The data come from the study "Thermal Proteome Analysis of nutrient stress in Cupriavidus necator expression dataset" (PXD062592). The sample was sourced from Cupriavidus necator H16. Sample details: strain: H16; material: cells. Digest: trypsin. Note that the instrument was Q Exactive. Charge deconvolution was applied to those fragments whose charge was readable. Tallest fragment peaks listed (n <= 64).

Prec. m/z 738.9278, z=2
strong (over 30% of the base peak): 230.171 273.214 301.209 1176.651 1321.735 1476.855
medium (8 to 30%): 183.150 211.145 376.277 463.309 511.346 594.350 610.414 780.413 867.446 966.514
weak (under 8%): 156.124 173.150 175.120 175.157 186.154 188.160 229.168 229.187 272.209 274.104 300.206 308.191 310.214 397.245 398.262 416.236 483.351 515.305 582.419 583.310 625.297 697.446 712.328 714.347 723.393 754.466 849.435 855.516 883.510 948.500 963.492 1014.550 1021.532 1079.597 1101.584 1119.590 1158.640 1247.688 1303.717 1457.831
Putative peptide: [+229.1629]-APLVSGEMSK[+229.1629]
Certainty: 99%
Lower-ranked matches: none close
Modified residues: a TMT 6/10/11-plex tag on the N-terminus and a TMT 6/10/11-plex tag on K10; Error: -0.9 ppm; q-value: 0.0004; Protein match: ABC-type transporter, periplasmic component: HAAT family (H16_A3630, Q0K5N4); Protein positions: 251-260; Organism: Cupriavidus necator; Stretches of unproven order: none
Ion assignments:
1476.855  prec
230.171  intact tag
301.209  b1
1176.651  y9
273.214  a1
867.446  y6
211.145  internal PL
511.346  b3
780.413  y5
594.350  y3
966.514  y7
610.414  b4
183.150  internal PL-CO
463.309  y2
376.277  y1
883.510  b7
483.351  a3
697.446  b5
582.419  a4
398.262  b2
1079.597  y8
310.214  internal PLV
723.393  y4
1014.550  b8
1158.640  y9-H2O
583.310  internal PLVSGE
849.435  y6-H2O
855.516  a7
754.466  b6
1101.584  b9
274.104  internal SGE
397.245  internal PLVS
948.500  y7-H2O